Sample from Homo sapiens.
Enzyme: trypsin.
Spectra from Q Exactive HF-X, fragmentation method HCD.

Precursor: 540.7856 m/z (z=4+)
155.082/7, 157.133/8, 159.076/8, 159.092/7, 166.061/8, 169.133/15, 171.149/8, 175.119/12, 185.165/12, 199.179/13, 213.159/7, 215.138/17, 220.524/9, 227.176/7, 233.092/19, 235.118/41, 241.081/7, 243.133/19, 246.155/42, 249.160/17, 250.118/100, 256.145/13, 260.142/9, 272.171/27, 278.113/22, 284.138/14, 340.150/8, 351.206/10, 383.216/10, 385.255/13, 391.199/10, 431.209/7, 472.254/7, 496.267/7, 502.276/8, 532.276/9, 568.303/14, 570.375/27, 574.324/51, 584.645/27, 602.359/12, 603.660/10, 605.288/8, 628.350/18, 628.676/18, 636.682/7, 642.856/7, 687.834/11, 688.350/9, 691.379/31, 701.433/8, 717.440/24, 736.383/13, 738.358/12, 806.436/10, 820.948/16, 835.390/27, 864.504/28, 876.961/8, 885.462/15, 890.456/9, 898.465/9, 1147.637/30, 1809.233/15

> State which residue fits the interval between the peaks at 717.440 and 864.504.
The gap is 147.064, which matches phenylalanine (F), residue mass 147.068.

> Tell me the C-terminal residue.
Arginine, written R.

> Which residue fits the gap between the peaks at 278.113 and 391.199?
Delta = 113.086; match: leucine or isoleucine (L/I) (residue mass 113.084).

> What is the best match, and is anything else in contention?
NYIEMKPHPWFFGKIPR [secure, 99%]

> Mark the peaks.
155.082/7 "n/a", 157.133/8 "n/a", 159.076/8 "n/a", 159.092/7 "imm. W", 166.061/8 "n/a", 169.133/15 "n/a", 171.149/8 "n/a", 175.119/12 "y1", 185.165/12 "n/a", 199.179/13 "n/a", 213.159/7 "n/a", 215.138/17 "internal IE-CO", 220.524/9 "n/a", 227.176/7 "n/a", 233.092/19 "n/a", 235.118/41 "internal PH", 241.081/7 "n/a", 243.133/19 "internal IE", 246.155/42 "n/a", 249.160/17 "n/a", 250.118/100 "a2", 256.145/13 "internal PW-CO", 260.142/9 "internal MK", 272.171/27 "y2", 278.113/22 "b2", 284.138/14 "internal PW", 340.150/8 "n/a", 351.206/10 "n/a", 383.216/10 "y9(3+)", 385.255/13 "y3", 391.199/10 "b3", 431.209/7 "internal PWF", 472.254/7 "n/a", 496.267/7 "n/a", 502.276/8 "n/a", 532.276/9 "n/a", 568.303/14 "n/a", 570.375/27 "y5", 574.324/51 "y9(2+)", 584.645/27 "n/a", 602.359/12 "n/a", 603.660/10 "n/a", 605.288/8 "n/a", 628.350/18 "y15(3+)", 628.676/18 "n/a", 636.682/7 "n/a", 642.856/7 "y10(2+)", 687.834/11 "n/a", 688.350/9 "n/a", 691.379/31 "y11(2+)", 701.433/8 "n/a", 717.440/24 "y6", 736.383/13 "n/a", 738.358/12 "n/a", 806.436/10 "n/a", 820.948/16 "y13(2+)", 835.390/27 "n/a", 864.504/28 "y7", 876.961/8 "y14-NH3(2+)", 885.462/15 "y14(2+)", 890.456/9 "n/a", 898.465/9 "n/a", 1147.637/30 "y9", 1809.233/15 "n/a"